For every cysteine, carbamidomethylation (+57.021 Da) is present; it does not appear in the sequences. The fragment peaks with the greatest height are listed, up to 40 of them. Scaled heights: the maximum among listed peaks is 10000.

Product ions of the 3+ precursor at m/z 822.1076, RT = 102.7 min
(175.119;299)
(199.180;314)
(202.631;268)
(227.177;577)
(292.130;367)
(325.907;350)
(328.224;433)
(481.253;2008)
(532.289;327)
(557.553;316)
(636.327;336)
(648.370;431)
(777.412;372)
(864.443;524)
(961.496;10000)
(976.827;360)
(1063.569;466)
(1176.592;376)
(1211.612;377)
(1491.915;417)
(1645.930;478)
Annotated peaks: {"175.12": "y1", "648.37": "y6", "777.41": "y7", "864.44": "y8", "961.50": "y9", "481.25": "y9++", "227.18": "b2", "328.22": "b3", "199.18": "a2", "292.13": "int. YQ"}
Proposed peptides:
#1 ILTPASTLQSSYQIPSETSITAR [90%]
PTMs: none; Chemical formula: C107H178N28O38; Error: +6.2 ppm; Share of listed intensity explained: 79%; Cleavages seen: 7 of 22; Residues whose order the peaks leave open: P4-I14, T18-A22

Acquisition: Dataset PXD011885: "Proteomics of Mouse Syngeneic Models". The sample is from Mus musculus. Recorded for this sample: strain: F9; tumor type: teratocarcinoma; extract: membrane-enriched fraction. Protein digestion was performed with trypsin. The measurements used Q Exactive as the mass spectrometer and HCD for fragmentation.